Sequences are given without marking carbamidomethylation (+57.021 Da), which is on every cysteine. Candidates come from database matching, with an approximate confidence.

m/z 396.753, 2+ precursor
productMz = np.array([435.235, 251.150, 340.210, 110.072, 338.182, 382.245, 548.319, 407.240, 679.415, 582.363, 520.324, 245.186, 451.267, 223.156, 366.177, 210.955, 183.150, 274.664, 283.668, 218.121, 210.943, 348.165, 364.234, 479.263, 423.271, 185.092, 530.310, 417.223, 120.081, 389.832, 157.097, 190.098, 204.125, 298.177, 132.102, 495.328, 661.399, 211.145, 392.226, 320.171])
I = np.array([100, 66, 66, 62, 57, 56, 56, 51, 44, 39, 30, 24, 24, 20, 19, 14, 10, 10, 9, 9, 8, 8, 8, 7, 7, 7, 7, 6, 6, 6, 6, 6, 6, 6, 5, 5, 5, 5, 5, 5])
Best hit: HPSLILL
Confidence: 25%
Also possible: HPSLLLL, probability 25%
The I/L forms fit the peaks equally well.
Observed mass: 791.491 Da
Peak identities for the first candidate: b4 435.24 | Imm-H 110.07 | b5 548.32 | a4 407.24 | a5 520.32 | y2 245.19 | b5++ 274.66 | b4++ 218.12 | b5-H2O 530.31 | b4-H2O 417.22 | PSL internal 298.18 | y1 132.10 | b6 661.40

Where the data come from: The specimen is from Homo sapiens. Sample details: material: brain microvessels; extract: tryptic peptides (FASP). For digestion, trypsin was used. Instrument: Q Exactive HF, HCD.